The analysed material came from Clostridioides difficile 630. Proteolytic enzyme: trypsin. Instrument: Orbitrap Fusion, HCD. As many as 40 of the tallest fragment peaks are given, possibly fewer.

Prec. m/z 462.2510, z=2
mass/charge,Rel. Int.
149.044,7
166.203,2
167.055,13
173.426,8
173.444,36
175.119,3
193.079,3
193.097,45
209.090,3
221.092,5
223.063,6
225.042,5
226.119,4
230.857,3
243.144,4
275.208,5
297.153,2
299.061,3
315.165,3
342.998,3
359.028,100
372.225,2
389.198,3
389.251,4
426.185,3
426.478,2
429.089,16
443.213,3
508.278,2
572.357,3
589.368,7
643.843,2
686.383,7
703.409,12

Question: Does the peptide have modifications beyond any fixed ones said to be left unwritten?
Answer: No, there is none to report.

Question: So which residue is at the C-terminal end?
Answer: Residue: lysine (K).

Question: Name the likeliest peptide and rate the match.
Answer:
#1 GYNSLNKK - 99%

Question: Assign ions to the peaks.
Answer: 193.097 a2; 221.092 b2; 275.208 y2; 297.153 internal NSL-H2O; 315.165 internal NSL; 372.225 y3-NH3; 389.198 b7++; 389.251 y3; 589.368 y5; 686.383 y6-NH3; 703.409 y6

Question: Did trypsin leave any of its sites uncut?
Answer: After K7; 1 in total.